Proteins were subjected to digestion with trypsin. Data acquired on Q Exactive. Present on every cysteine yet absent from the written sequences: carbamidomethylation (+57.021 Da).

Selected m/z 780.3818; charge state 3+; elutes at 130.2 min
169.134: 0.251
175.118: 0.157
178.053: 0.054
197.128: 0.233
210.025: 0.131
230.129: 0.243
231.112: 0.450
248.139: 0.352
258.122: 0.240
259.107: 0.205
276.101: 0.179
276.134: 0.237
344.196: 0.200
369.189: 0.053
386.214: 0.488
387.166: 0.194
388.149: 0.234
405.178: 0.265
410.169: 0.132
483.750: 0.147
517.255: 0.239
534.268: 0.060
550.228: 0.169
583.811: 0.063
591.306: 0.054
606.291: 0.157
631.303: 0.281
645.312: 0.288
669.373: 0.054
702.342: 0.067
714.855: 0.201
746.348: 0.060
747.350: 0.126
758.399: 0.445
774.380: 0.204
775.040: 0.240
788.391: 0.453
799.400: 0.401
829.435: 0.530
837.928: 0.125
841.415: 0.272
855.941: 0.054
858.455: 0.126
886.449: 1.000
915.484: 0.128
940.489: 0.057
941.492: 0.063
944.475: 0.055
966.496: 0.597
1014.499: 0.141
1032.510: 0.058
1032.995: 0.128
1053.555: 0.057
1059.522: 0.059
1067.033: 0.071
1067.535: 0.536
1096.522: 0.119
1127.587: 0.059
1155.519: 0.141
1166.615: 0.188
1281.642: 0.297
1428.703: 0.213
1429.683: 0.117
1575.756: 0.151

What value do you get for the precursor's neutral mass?
From (m/z − 1.00728) × 3 we get 2338.124 Da.

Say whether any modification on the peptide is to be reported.
None.

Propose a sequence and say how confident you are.
QFEYPVFFDVTHALQMPGGR
Probability correct: 99%
Competing matches: none in contention

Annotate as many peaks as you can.
169.13 PV-CO internal | 175.12 y1 | 197.13 PV internal | 248.14 a2 | 258.12 b2-H2O | 259.11 b2-NH3 | 276.13 b2 | 344.20 PVF internal | 369.19 y4-NH3 | 386.21 y4 | 387.17 b3-H2O | 388.15 b3-NH3 | 405.18 b3 | 410.17 FFD internal | 483.75 y9^2 | 517.26 y5 | 534.27 y10^2 | 550.23 b4-H2O | 583.81 y11^2 | 606.29 PVFFD internal | 645.31 y6 | 714.86 y13^2 | 746.35 b6-H2O | 747.35 b12-NH3^2 | 758.40 y7 | 774.38 precursor-H2O^3 | 788.39 y14^2 | 829.44 y8 | 837.93 y15^2 | 886.45 y16^2 | 966.50 y9 | 1032.51 y18^2 | 1067.54 y10 | 1155.52 b9-H2O | 1166.62 y11 | 1281.64 y12 | 1428.70 y13 | 1575.76 y14

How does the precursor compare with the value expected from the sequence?
The expected m/z is 780.3808, making the error +1.3 ppm.